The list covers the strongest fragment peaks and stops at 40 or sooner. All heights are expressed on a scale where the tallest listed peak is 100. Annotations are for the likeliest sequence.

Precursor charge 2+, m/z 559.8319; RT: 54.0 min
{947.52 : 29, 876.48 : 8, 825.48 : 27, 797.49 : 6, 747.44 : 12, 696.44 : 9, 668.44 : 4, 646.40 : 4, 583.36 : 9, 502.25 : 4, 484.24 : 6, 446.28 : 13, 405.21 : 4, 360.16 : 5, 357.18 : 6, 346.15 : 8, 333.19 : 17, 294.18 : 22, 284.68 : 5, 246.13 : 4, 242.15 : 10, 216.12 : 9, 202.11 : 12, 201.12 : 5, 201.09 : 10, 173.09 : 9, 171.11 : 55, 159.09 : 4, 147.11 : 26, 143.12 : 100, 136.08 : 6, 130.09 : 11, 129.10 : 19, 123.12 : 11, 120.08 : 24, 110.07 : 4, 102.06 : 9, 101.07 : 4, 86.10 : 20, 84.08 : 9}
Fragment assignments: 84.08 (Imm-K-NH3) | 86.10 (Imm-L/I) | 102.06 (Imm-E) | 120.08 (Imm-F) | 129.10 (y1-H2O) | 130.09 (y1-NH3) | 147.11 (y1) | 294.18 (y2) | 405.21 (y3-H2O) | 583.36 (b5) | 668.44 (a6) | 696.44 (b6) | 797.49 (a7) | 825.48 (b7)
Putative IDs:
1. REALLLEFK	0.99
Mods: none
Elemental formula: C52H87N13O14
Calculated monoisotopic mass: 1117.6495 Da
Share of listed intensity explained: 35%
Protein: Small ribosomal subunit protein uS14c (rps14, D1J7A5)
Species: Ectocarpus siliculosus
Observed mass: 1117.649 Da
Order not shown by the fragments: R1-L5

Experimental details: Sample species: Ectocarpus siliculosus. The sample: strain: Ec32; material: histones from isolated nuclei; extract: acid-extracted histones, SDS-PAGE gel band, protease digest. Proteins were subjected to digestion with trypsin. Fragmentation was carried out by HCD, with Q Exactive HF-X as the instrument.